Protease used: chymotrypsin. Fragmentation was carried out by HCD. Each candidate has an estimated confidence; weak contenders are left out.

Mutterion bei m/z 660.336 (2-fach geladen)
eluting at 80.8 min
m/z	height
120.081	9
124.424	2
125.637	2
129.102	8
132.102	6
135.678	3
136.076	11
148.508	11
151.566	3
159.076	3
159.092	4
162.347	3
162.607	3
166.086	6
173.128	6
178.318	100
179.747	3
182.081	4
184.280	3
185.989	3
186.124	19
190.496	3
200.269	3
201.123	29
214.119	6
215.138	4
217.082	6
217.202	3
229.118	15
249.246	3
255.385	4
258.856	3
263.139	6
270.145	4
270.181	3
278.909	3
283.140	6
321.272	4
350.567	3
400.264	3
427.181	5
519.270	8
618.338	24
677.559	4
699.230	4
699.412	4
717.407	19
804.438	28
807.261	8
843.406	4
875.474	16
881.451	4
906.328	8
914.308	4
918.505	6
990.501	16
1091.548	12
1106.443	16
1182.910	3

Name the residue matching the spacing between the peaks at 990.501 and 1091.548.
Gap of 101.047 observed, consistent with residue mass 101.048 for threonine (T).

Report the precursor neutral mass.
Take the m/z, subtract 1.00728, multiply what remains by 2, and you get 1318.657 Da.

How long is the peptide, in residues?
12 residues in total.

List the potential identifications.
DLTDASVVC(+57.02)RAL
ID confidence: 99%
Next best: none in contention

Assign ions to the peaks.
y1 (132.102); y4 (519.270); y5 (618.338); y6 (717.407); y7 (804.438); y8 (875.474); y9 (990.501); y10 (1091.548); b2 (229.118); b4-H2O (427.181); a2 (201.123)

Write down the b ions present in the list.
b2.

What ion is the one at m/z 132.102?
m/z 132.102, ion y1, the last residue (L), charge 1+.